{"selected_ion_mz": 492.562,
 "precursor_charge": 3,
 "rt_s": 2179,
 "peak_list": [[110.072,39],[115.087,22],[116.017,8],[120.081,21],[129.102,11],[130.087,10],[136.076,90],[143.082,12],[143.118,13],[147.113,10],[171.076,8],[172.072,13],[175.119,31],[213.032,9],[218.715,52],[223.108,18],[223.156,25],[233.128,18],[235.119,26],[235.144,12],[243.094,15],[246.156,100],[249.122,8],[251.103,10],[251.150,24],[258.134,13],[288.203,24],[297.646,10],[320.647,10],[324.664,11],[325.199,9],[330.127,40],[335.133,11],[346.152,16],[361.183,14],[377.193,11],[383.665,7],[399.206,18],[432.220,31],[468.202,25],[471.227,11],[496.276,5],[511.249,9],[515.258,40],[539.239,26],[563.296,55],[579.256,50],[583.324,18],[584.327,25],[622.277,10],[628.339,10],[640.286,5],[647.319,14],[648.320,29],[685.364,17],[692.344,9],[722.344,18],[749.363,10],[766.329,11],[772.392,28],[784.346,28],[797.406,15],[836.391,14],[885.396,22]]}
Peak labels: 246.156: y(2), 579.256: y(5), 515.258: y(5)-CH4SO, 110.072: imm(H), 175.119: y(1), 432.220: y(4), 772.392: y(8)-CH4SO, 784.346: b(8), 539.239: b(5), 223.156: a(2), 468.202: b(4), 251.150: b(2), 685.364: y(7)-CH4SO, 361.183: y(3), 836.391: y(8), 766.329: b(8)-H2O, 471.227: precursor-CH4SO^3, 628.339: y(6)-CH4SO, 622.277: b(6)-H2O, 749.363: y(7), 320.647: b(6)^2, 692.344: y(6), 383.665: b(8)-H2O^2, 640.286: b(6)
Peptide call: HIGC[+57.0215]ATSGLM[+15.9949]ADAR
ID confidence: 0.99
Modifications: carbamidomethylation on C4 and oxidation on M10 | Molecular formula: C58H98N20O21S2 | Intensity explained: 43% | Bond coverage: 11 of 13 | Observed mass: 1474.664 Da

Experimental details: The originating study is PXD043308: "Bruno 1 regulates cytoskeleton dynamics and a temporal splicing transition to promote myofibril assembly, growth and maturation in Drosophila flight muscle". Taxonomy: Drosophila melanogaster. Conditions of this sample: material: flight muscle. Digested with trypsin. Acquisition: HCD on Q Exactive HF.